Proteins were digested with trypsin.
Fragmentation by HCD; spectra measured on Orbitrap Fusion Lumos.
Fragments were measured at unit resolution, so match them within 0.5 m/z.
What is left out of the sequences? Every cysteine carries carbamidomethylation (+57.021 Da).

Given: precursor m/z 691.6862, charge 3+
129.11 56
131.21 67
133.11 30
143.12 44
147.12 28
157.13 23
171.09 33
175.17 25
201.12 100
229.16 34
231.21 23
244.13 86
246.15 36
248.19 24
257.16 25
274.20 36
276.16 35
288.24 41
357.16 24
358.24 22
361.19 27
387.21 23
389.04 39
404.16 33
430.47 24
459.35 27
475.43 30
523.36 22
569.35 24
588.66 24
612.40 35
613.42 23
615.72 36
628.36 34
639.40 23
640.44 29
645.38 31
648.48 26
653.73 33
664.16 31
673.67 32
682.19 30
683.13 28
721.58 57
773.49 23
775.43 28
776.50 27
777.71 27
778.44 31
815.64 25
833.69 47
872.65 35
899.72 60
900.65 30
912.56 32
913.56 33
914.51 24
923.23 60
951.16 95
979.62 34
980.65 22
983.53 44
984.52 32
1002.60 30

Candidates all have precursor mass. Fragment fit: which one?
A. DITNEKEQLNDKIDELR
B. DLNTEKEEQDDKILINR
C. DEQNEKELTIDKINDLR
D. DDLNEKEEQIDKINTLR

Choose A, DITNEKEQLNDKIDELR.

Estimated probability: 99%
Fragment assignments: 175.17 -> y1, 288.24 -> y2, 645.38 -> y5, 773.49 -> y6, 387.21 -> y6^2+, 1002.60 -> y8, 815.64 -> y13^2+, 872.65 -> y14^2+, 923.23 -> y15^2+, 615.72 -> y15^3+, 979.62 -> y16^2+, 653.73 -> y16^3+, 229.16 -> b2, 157.13 -> y1-H2O, 201.12 -> a2